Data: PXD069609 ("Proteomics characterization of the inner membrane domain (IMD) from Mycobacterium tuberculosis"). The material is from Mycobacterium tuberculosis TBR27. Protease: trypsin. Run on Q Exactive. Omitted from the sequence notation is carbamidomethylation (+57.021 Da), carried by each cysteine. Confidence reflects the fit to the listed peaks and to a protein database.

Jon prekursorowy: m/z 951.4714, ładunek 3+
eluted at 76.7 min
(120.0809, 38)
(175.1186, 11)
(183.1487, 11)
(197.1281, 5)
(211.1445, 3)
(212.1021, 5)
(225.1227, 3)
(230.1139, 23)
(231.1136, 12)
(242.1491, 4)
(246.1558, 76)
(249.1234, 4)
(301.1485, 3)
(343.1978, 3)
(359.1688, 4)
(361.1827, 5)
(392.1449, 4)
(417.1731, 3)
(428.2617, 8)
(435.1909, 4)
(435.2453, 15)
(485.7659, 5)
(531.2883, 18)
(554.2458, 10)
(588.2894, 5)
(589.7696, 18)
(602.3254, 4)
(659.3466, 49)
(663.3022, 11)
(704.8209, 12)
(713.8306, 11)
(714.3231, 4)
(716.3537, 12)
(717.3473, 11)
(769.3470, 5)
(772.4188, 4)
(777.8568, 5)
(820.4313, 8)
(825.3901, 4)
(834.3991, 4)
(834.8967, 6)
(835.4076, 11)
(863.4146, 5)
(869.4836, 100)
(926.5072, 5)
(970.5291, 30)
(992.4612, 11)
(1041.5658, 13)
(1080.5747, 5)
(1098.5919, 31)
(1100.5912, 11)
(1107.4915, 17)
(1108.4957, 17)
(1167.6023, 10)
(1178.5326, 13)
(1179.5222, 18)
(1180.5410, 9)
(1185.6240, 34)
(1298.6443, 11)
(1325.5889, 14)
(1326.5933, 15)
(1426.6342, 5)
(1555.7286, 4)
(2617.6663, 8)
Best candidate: RTGLCQFEDAFTQLSGATPIGAGIDAR (near certain, 99%)
Mods: only the fixed ones; Error: +0.0 ppm; Bonds covered: 22 of 26; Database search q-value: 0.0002; From protein: Neutral ceramidase (Rv0669c, O06769); Position in protein: 278-304; Measured neutral mass: 2851.392 Da; Stretches of unproven order: R1-L4, G23-I24
Assignments: y1 = 175.1186, y2 = 246.1558, y3 = 361.1827, y5 = 531.2883, y6 = 602.3254, y7 = 659.3466, y8 = 772.4188, y9 = 869.4836, y9++ = 435.2453, y10 = 970.5291, y10++ = 485.7659, y11 = 1041.5658, y12 = 1098.5919, y13 = 1185.6240, b4 = 428.2617, b5 = 588.2894, b6 = 716.3537, b7 = 863.4146, b8 = 992.4612, b9 = 1107.4915, b9++ = 554.2458, b10 = 1178.5326, b10++ = 589.7696, b11 = 1325.5889, b11++ = 663.3022, b12 = 1426.6342, b12++ = 713.8306, b13++ = 777.8568, b14++ = 834.3991, y12-H2O = 1080.5747, y13-H2O = 1167.6023, b12-H2O++ = 704.8209, b13-NH3++ = 769.3470, b14-H2O++ = 825.3901, internal PI-CO = 183.1487, internal PI = 211.1445, internal TQ-H2O = 212.1021, internal TQ = 230.1139, internal FT-H2O = 231.1136, internal QL = 242.1491, internal FT = 249.1234, internal TQL = 343.1978, internal FED = 392.1449, internal DAFT = 435.1909, Imm-F = 120.0809, b12++ iso1 = 714.3231, b6 iso1 = 717.3473, b14++ iso1 = 834.8967, b9 iso1 = 1108.4957, b10 iso1 = 1179.5222, b10 iso2 = 1180.5410, b11 iso1 = 1326.5933